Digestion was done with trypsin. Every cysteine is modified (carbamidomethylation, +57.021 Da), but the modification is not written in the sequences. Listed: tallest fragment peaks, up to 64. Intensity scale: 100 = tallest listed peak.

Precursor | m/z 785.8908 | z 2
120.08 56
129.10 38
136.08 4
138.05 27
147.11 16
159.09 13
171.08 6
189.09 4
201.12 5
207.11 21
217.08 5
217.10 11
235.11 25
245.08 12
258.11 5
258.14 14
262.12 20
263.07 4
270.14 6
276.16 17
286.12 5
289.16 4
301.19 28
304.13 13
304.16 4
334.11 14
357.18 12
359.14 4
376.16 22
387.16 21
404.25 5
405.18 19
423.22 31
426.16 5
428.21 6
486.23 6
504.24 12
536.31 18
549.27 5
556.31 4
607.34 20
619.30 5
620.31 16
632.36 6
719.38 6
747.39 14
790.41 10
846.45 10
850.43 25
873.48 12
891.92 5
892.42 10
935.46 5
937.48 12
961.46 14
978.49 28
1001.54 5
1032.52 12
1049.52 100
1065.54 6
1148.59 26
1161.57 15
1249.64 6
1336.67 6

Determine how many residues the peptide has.
Number of residues: 14.

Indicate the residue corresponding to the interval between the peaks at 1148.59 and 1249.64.
The peaks are 101.05 apart, matching threonine (T) with residue mass 101.05.

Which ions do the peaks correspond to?
y1 at 147.11, y2 at 276.16, y3 at 423.22, y4 at 536.31, y5 at 607.34, y7 at 850.43, y8 at 978.49, y9 at 1049.52, y10 at 1148.59, y11 at 1249.64, y12 at 1336.67, b2 at 235.11, y1-H2O at 129.10, y2-H2O at 258.14, y8-NH3 at 961.46, b2-H2O at 217.10, b3-H2O at 304.13, b4-H2O at 405.18, b5-H2O at 504.24, a2 at 207.11, int(ST-H2O) at 171.08, int(ST) at 189.09, int(TV) at 201.12, int(NEAL) at 428.21, immonium F at 120.08

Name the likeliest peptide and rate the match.
FSSTVAQNEALFEK (0.99)

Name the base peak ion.
m/z 1049.52 corresponds to y9, i.e. the last 9 residues (AQNEALFEK), charge 1+.

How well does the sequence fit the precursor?
From the calculated m/z, 785.8910, an error of -0.3 ppm follows.